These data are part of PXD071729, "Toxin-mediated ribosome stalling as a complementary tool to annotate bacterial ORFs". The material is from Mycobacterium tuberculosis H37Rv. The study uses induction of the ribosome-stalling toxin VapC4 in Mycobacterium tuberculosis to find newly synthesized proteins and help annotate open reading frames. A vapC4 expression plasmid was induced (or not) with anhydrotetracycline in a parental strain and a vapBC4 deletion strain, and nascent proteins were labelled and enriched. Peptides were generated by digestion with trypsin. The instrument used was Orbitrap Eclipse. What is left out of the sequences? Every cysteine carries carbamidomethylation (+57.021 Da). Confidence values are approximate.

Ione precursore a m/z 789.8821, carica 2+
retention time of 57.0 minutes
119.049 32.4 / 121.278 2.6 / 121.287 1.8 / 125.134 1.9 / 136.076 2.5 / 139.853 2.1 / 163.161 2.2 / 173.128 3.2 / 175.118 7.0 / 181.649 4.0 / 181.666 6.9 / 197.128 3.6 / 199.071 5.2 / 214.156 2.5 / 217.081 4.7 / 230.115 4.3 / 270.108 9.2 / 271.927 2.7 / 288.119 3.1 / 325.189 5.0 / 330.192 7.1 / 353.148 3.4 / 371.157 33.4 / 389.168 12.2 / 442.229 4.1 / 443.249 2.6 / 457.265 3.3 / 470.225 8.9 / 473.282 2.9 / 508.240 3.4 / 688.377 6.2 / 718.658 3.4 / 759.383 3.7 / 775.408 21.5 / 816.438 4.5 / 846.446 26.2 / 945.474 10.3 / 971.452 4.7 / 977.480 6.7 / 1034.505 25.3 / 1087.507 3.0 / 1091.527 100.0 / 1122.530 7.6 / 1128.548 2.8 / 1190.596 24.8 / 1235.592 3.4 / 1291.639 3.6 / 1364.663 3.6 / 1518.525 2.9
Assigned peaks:
y1 +R: 175.118
y5: 473.282
y7 +TN: 688.377
y8 +S: 775.408
y9 +A: 846.446
y10 +M: 977.480
y11 +G: 1034.505
y12 +G: 1091.527
y13 +V: 1190.596
y14 +T: 1291.639
b2 +DT: 217.081
b3 +A: 288.119
b4 +T: 389.168
b2-18: 199.071
b3-18: 270.108
b4-18: 371.157
b5-18: 470.225
Possible identities:
1. DTATVGGMASTNAGGLR (0.99)
Theoretical neutral mass: 1577.7468 Da; Matched intensity: 67%; Bond coverage: 11 of 16; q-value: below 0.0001; Source protein: Possible oxidoreductase (Rv0161, O07406); Location: 132-148; Organism: Mycobacterium tuberculosis; Stretches of unproven order: D1-T2, T11-N12, A13-L16